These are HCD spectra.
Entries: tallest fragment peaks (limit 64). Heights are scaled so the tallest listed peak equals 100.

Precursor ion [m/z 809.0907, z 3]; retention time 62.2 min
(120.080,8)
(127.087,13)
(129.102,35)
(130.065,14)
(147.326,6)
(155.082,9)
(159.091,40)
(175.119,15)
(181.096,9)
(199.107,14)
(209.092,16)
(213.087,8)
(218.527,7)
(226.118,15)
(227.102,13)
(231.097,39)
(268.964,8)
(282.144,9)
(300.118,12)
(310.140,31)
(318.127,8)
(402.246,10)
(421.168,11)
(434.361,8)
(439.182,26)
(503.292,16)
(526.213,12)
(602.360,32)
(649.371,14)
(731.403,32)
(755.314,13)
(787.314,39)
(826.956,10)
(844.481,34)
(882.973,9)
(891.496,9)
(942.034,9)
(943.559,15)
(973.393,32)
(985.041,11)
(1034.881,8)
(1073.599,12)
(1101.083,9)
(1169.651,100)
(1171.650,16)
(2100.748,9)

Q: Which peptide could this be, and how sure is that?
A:
1. EPTESTQQLNKPEVLEVTLNR | firm

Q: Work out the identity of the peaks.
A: y(1) at 175.119; y(3) at 402.246; y(4) at 503.292; y(5) at 602.360; y(6) at 731.403; y(7) at 844.481; y(8) at 943.559; y(10) at 1169.651; y(11)++ at 649.371; y(14)++ at 826.956; y(17)++ at 985.041; b(2) at 227.102; b(2)-H2O at 209.092; b(3)-H2O at 310.140; b(4)-H2O at 439.182; b(5)-H2O at 526.213; b(7)-H2O at 755.314; a(2) at 199.107; internal TE-H2O at 213.087; internal TE at 231.097; internal TES-H2O at 300.118; internal TES at 318.127

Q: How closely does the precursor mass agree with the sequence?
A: By calculation the m/z is 809.0905, which means an error of +0.3 ppm.

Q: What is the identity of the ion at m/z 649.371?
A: m/z 649.371 is labelled y(11)++, which refers to the last 11 residues (KPEVLEVTLNR), charge 2+.

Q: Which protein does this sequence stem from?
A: Angiotensinogen (AGT, P01019), residues 429 to 449.